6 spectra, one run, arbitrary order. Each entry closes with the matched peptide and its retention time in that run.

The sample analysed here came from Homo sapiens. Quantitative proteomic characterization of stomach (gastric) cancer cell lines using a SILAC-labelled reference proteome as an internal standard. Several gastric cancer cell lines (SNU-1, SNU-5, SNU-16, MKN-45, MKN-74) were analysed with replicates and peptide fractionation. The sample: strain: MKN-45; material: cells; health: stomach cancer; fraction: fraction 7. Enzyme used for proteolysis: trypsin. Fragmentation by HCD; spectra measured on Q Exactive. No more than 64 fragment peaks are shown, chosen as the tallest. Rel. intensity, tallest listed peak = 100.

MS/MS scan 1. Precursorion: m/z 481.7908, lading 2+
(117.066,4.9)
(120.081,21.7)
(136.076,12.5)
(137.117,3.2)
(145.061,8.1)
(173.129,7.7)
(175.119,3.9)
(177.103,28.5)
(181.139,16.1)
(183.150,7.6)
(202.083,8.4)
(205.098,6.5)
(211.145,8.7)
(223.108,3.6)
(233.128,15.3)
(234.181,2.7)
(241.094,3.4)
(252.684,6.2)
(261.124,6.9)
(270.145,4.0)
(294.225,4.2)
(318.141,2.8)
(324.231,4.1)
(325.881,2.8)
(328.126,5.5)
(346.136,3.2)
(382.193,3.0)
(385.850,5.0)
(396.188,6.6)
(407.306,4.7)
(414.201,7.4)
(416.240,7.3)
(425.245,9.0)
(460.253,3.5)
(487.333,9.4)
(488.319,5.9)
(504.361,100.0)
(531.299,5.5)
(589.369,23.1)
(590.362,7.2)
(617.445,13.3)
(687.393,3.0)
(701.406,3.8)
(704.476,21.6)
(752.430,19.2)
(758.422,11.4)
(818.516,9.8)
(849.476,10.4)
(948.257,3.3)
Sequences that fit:
1) GSNSLPLLR(+6), 0.99
Explained peaks: a_2 117.066, b_2 145.061, y_1 181.139, internal-LP-28 183.150, internal-SN 202.083, internal-LP 211.145, b_3-18 241.094, y_4^2 252.684, y_2 294.225, a_4 318.141, internal-LPL 324.231, b_4-18 328.126, b_4 346.136, y_3 407.306, y_4-17 487.333, y_4 504.361, y_5 617.445, y_6 704.476, y_7 818.516
Eluted at 59.1 min

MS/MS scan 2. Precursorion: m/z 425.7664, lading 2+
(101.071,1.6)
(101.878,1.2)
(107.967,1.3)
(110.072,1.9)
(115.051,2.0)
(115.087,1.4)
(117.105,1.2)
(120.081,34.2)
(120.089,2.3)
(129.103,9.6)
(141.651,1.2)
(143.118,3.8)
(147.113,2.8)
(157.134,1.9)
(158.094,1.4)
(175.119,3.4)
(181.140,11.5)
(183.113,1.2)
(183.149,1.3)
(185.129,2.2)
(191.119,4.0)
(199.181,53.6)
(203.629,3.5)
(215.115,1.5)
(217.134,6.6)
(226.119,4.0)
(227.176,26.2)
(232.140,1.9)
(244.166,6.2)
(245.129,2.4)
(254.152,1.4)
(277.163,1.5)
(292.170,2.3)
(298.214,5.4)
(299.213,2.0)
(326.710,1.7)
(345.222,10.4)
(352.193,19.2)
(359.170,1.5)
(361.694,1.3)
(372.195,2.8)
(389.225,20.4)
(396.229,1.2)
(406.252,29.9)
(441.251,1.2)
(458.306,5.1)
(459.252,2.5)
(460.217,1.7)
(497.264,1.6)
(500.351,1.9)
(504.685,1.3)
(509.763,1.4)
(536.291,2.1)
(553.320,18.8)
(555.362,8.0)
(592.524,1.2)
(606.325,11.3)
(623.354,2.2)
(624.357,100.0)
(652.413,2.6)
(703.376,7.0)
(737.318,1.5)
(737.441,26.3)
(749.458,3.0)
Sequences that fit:
1) ILAFPQR(+6), 0.99
Explained peaks: Q immonium 101.071, F immonium 120.081, internal-LA-28 157.134, y_1 181.140, internal-LA 185.129, a_2 199.181, internal-FP-28 217.134, internal-PQ 226.119, b_2 227.176, internal-FP 245.129, y_4^2 277.163, y_2-17 292.170, b_3 298.214, y_3-17 389.225, y_3 406.252, y_4-17 536.291, y_4 553.320, y_5 624.357, y_6 737.441
Eluted at 53.8 min

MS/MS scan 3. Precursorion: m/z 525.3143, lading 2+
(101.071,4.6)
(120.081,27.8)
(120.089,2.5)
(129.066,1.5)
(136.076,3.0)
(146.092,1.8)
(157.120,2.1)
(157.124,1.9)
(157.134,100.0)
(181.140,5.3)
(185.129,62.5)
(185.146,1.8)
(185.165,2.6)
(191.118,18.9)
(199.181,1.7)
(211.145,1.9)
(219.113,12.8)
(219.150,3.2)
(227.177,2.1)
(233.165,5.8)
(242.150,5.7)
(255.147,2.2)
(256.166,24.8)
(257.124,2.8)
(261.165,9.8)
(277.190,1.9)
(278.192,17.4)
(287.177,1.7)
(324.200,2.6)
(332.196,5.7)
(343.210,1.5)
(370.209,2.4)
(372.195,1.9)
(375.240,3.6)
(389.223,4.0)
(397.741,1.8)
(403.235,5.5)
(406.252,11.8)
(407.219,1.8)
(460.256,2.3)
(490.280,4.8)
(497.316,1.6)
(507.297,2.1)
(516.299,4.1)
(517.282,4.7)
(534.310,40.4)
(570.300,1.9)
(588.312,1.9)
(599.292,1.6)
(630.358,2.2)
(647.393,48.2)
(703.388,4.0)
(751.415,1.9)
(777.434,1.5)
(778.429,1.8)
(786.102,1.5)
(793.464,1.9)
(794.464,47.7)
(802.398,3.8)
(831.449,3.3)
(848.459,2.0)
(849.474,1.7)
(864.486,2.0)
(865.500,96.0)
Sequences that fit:
1) AIAFLQQPR(+6), 0.99
Explained peaks: Q immonium 101.071, F immonium 120.081, a_2 157.134, y_1 181.140, b_2 185.129, internal-AF-28 191.118, internal-AF 219.113, internal-LQ 242.150, b_3 256.166, internal-QQ 257.124, y_2-17 261.165, y_2 278.192, y_5^2 324.200, internal-IAF 332.196, internal-LQQ 370.209, a_4 375.240, y_3-17 389.223, b_4 403.235, y_3 406.252, internal-AFLQ 460.256, y_4-18 516.299, y_4-17 517.282, y_4 534.310, y_5 647.393, y_6-17 777.434, y_6 794.464, y_7 865.500
Eluted at 66.1 min

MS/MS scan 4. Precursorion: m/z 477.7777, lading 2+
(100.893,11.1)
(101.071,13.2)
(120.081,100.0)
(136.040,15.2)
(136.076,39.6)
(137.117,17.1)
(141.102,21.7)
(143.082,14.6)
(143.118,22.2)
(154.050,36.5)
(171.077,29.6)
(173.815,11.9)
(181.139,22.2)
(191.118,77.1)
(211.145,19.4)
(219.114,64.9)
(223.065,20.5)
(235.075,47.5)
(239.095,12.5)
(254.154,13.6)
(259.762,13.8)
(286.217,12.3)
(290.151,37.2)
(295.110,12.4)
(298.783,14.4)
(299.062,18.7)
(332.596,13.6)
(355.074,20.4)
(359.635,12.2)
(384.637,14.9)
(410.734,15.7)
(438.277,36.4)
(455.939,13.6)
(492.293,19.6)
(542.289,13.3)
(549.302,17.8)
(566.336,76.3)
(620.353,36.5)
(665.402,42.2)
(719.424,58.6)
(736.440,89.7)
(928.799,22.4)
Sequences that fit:
1) AFAVQSAVR(+6), 0.99
Explained peaks: Q immonium 101.071, F immonium 120.081, y_1 181.139, a_2 191.118, b_2 219.114, b_3 290.151, y_4 438.277, y_5-17 549.302, y_5 566.336, y_6 665.402, y_7-17 719.424, y_7 736.440
Eluted at 39.3 min

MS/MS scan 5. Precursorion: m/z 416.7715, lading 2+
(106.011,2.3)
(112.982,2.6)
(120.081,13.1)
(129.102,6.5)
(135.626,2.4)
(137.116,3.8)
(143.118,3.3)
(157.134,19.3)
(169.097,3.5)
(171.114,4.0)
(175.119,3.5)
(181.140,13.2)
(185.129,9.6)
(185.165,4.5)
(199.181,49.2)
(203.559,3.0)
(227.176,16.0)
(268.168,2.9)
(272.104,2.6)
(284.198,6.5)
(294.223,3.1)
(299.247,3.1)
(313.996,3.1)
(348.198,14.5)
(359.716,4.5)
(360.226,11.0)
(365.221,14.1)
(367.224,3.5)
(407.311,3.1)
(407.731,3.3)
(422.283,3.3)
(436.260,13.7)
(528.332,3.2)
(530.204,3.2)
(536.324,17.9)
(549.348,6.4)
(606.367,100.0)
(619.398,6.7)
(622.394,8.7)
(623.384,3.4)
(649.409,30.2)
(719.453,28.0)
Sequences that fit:
1) ILGLAPSR(+6), 0.99
Explained peaks: internal-LG-28 143.118, internal-LA-28 157.134, internal-AP 169.097, internal-LG 171.114, y_1 181.140, internal-LA 185.129, a_2 199.181, b_2 227.176, y_2 268.168, b_3 284.198, y_3-17 348.198, y_7^2 360.226, y_3 365.221, y_4 436.260, y_5 549.348, y_6 606.367, y_7 719.453
Eluted at 48.9 min

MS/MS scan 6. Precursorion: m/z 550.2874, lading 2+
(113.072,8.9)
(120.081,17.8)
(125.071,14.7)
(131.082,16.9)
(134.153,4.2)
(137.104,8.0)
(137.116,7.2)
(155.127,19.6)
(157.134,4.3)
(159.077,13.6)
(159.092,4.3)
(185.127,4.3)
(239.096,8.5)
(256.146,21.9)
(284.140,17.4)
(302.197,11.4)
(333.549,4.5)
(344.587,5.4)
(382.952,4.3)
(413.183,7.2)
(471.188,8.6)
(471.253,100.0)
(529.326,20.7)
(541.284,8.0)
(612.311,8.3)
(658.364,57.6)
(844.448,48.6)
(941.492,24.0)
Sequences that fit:
1) GTPWEGGLFK(+8), 0.99
Explained peaks: F immonium 120.081, a_2 131.082, y_1-18 137.116, y_1 155.127, b_2 159.077, W immonium 159.092, internal-PW-28 256.146, internal-PW 284.140, y_2 302.197, internal-PWE 413.183, y_8^2 471.253, y_5 529.326, precursor-18^2 541.284, y_6 658.364, y_7 844.448, y_8 941.492
Eluted at 85.4 min